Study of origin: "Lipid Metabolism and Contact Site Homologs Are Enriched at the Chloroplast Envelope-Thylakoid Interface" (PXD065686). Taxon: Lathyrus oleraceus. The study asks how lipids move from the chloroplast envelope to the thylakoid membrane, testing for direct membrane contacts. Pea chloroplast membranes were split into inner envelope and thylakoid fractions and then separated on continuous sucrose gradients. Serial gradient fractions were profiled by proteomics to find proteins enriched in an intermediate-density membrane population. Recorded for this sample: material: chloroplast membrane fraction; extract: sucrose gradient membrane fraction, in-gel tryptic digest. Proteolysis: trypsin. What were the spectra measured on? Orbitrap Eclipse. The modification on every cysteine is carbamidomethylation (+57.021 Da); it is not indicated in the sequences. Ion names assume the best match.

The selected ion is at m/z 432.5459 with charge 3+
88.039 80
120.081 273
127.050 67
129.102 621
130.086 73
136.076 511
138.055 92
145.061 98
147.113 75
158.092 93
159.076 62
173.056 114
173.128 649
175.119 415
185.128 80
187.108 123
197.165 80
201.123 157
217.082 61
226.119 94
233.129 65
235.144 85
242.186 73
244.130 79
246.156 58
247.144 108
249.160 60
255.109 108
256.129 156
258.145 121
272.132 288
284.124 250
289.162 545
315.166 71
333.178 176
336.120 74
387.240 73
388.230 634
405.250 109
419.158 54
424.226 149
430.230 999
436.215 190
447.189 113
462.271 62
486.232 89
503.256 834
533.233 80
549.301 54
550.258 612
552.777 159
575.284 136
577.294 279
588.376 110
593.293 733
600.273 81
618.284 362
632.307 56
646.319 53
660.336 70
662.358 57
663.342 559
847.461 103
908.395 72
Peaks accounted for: 175.119 y1 +R | 289.162 y2 +N | 388.230 y3 +V | 503.256 y4 +D | 618.284 y5 +D | 242.186 b2 +KI | 405.250 b3 +Y | 462.271 b4 +G | 577.294 b5 +D | 908.395 b8 +TDD | 158.092 y1-NH3 | 272.132 y2-NH3 | 486.232 y4-NH3 | 600.273 y5-H2O | 387.240 b3-H2O | 660.336 b6-H2O | 549.301 a5 | 336.120 int YGD | 88.039 immonium D | 136.076 immonium Y
Assignment: KIYGDTDDVNR (near certain)
Chemical formula: C54H86N16O21 | Bonds covered: 9 of 10 | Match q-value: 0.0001 | Neutral mass: 1294.616 Da